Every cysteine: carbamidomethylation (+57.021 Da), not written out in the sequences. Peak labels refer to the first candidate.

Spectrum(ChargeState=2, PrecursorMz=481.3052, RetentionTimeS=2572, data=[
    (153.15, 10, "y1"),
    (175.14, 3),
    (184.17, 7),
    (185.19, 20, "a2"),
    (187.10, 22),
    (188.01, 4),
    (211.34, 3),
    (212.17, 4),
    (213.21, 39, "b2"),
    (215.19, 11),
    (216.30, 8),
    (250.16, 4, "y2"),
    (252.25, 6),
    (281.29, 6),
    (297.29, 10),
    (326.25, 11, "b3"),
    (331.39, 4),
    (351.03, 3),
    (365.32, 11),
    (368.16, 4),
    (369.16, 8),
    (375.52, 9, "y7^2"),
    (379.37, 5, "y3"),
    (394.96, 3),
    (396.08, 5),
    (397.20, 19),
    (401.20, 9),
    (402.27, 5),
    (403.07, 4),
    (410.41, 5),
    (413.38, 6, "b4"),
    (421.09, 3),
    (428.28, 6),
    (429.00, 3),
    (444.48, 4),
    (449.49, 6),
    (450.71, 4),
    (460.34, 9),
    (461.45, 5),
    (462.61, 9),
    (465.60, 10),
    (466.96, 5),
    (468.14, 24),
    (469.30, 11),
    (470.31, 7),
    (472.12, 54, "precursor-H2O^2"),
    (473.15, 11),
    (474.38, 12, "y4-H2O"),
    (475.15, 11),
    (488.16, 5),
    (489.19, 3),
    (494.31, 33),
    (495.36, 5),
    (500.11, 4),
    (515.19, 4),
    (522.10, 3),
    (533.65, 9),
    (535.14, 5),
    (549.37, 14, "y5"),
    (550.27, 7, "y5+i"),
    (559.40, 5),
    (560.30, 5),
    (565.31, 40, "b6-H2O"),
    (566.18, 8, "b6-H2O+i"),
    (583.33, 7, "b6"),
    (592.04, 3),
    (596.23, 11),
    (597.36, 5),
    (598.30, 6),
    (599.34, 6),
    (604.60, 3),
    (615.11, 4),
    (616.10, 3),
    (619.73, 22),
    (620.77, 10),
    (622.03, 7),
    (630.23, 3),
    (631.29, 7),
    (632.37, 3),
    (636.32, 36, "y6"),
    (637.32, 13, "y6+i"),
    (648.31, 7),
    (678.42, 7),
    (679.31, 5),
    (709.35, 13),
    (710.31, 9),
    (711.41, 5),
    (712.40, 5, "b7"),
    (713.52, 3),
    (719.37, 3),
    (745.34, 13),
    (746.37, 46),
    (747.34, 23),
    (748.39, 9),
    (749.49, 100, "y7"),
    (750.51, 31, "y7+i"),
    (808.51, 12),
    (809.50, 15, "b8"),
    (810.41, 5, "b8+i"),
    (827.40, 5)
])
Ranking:
- VLISGLEPK[Label:13C(6)] - 99%
Formula: C38[13C]6H78N10O13
Theoretical neutral mass: 960.5951 Da
Intensity explained: 42%
Cleavages seen: 6 of 8
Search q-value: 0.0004
Neutral mass: 960.596 Da

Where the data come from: Sample species: Mus musculus. Experimental condition: treatment: pulsed SILAC heavy lysine diet. Proteins were subjected to digestion with trypsin. Tandem mass spectra were obtained by CID. The fragment scans are low resolution (about ±0.5 m/z).